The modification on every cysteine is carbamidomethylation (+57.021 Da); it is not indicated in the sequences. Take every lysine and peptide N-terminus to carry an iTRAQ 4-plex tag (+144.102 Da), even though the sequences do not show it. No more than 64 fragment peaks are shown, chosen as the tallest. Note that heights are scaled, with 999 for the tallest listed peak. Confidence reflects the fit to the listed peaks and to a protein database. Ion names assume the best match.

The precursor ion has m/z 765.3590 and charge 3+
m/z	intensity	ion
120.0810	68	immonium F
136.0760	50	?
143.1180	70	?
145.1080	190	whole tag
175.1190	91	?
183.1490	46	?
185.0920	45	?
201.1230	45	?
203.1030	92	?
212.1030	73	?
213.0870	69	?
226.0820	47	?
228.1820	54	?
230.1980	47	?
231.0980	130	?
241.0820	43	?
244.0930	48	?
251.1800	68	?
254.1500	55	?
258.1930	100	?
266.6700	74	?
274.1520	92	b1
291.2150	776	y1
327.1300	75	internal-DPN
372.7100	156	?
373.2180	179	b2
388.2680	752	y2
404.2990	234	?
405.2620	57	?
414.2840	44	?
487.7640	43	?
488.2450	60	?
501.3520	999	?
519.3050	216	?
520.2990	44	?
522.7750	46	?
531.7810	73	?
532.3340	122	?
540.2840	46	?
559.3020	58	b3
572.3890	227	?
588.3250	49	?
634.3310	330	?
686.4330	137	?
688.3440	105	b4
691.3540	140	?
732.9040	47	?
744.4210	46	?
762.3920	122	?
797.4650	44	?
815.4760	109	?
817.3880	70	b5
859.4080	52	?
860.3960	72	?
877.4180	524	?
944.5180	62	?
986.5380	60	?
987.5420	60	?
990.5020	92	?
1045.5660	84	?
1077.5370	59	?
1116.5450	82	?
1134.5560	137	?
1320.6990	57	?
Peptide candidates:
  EVWEETDGLDPNDFDPK - strong
Monoisotopic mass: 2293.0630 Da
Precursor error: -3.4 ppm
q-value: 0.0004
Measured neutral mass: 2293.055 Da

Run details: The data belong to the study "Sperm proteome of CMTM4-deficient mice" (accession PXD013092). organism=Mus musculus. The sample: material: sperm; itraq mix: Cmtm4 knockout and wild type. Proteins were proteolysed with trypsin. Acquired on Q Exactive.